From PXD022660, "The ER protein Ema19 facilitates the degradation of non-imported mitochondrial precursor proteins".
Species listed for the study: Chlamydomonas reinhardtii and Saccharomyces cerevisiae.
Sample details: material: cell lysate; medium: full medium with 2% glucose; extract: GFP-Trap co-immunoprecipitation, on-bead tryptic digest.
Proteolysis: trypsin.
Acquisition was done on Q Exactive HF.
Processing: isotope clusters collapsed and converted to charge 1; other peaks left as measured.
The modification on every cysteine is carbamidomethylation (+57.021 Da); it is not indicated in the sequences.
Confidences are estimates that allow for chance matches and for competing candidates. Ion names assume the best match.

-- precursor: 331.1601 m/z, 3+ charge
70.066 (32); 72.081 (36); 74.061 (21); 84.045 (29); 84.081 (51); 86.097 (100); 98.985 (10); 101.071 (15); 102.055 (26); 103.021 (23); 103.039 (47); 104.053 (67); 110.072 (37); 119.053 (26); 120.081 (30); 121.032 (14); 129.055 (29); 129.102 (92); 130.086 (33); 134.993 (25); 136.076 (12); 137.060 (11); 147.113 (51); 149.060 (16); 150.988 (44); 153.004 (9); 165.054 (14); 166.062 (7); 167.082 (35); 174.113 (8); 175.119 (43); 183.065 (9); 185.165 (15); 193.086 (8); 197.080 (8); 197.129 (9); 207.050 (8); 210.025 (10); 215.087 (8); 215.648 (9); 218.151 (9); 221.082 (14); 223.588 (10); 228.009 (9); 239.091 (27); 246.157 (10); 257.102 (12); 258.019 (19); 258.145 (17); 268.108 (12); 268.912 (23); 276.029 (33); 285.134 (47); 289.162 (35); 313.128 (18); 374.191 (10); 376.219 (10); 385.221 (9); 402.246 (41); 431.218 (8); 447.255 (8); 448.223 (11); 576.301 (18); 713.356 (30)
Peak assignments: [(147.113, "y1"), (74.061, "y1^2"), (376.219, "y3"), (447.255, "y4"), (576.301, "y5"), (713.356, "y6"), (129.102, "y1-H2O"), (130.086, "y1-NH3"), (258.145, "y2-NH3"), (84.045, "imm. E-H2O"), (84.081, "imm. K-NH3"), (101.071, "imm. Q"), (102.055, "imm. E"), (104.053, "imm. M"), (110.072, "imm. H"), (120.081, "imm. F")]
What it could be:
- MFHEATQK (99%)
Modifications: none
Elemental formula: C43H66N12O13S
Theoretical neutral mass: 990.4593 Da
Intensity explained: 35%
Protein match: C-1-tetrahydrofolate synthase, mitochondrial (MIS1, P09440)
Protein positions: 492-499
Protein's organism: Saccharomyces cerevisiae
Residues the ladder does not order: M1-F2, T6-Q7